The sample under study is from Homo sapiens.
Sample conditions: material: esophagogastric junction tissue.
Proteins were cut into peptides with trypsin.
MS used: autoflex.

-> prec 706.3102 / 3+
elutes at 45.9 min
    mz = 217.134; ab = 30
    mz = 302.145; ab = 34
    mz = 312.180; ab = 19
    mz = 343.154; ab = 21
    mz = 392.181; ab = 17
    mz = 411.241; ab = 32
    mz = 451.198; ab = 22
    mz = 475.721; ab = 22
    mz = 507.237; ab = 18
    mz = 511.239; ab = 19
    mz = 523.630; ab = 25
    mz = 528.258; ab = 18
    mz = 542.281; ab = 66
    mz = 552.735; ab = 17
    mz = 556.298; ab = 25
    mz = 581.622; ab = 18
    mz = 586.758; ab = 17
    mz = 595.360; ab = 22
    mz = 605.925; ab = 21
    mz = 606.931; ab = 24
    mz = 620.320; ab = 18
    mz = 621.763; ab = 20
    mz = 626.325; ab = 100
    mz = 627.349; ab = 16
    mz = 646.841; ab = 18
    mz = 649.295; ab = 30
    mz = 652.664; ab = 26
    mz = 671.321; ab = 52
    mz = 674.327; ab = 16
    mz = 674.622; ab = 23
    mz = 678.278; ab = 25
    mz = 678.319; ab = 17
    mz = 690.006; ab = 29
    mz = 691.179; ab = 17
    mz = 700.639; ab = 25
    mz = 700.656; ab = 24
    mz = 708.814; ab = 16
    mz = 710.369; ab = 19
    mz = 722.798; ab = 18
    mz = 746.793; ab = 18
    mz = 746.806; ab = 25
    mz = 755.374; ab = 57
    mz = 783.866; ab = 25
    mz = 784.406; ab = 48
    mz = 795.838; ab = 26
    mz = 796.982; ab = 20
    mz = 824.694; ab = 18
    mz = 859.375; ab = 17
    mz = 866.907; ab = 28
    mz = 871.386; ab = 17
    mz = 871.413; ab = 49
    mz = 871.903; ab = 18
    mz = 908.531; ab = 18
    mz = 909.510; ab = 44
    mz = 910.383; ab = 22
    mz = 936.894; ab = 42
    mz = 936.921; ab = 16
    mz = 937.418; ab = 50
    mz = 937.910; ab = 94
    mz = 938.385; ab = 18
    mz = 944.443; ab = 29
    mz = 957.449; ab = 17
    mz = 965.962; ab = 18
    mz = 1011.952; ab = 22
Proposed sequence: PFGPQVEEEC[Carbamidomethyl]C[Carbamidomethyl]LEMHVR
Conf.: 99%
Bond coverage: 11 of 16
Protein: Protein-arginine deiminase type-2 (PADI2, Q9Y2J8)
Residues: 603-619
Organism: Homo sapiens
Measured neutral mass: 2115.909 Da
Order taken from the database: P1-F2, P4-Q5, H15-R17
Labelled peaks:
* 217.134 = a2
* 302.145 = b3
* 411.241 = y3
* 542.281 = y4
* 552.735 = y8^2
* 605.925 = y14^3
* 626.325 = b6
* 671.321 = y5
* 700.639 = p-NH3^3
* 755.374 = b7
* 784.406 = y6
* 795.838 = y12^2
* 936.894 = y15^2
* 944.443 = y7